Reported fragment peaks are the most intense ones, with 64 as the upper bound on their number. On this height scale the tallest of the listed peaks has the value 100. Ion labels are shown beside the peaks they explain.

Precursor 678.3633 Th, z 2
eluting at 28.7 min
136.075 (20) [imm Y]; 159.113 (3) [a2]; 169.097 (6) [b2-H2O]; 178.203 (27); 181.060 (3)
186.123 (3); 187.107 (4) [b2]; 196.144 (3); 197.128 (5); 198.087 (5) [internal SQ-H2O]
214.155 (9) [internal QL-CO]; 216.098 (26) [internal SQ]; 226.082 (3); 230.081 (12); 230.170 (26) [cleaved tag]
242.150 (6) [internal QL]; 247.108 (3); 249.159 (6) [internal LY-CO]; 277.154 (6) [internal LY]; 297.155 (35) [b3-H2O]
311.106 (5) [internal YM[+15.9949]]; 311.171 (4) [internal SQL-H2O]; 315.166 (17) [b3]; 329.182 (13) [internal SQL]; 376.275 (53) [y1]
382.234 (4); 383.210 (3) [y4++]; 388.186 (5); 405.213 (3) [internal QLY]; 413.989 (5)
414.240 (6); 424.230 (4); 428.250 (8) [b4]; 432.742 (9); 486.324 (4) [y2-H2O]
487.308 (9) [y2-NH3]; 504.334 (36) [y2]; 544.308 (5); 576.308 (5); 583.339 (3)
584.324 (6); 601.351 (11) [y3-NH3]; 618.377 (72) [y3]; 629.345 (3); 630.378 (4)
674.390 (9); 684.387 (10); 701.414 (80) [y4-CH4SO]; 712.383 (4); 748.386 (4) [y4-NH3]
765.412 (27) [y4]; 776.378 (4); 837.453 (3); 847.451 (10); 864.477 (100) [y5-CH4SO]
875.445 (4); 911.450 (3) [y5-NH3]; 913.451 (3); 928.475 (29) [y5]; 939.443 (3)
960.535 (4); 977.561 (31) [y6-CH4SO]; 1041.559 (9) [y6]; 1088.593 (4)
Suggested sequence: VSQLYM[+15.9949]NQK[+229.1629] (99%)
PTMs: oxidation on M6 and a TMT 6/10/11-plex tag on K9
Share of listed intensity explained: 79%
Cleavages seen: 7 of 8
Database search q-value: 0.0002
Protein: Glycogen phosphorylase, liver form (Pygl, Q9ET01)
Position in protein: 788-796
Observed mass: 1354.712 Da

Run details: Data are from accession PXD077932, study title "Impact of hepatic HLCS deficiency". Material from Mus musculus was analysed. Sample details: run type: fraction series; material: liver; genotype: Hlcs floxed; time: 24 h fasted; tmt mix: eGFP-injected control and iCre-injected Hlcs liver knockout; fraction: 18. Proteins were subjected to digestion with trypsin. Which instrument and fragmentation? Orbitrap Fusion Lumos and HCD.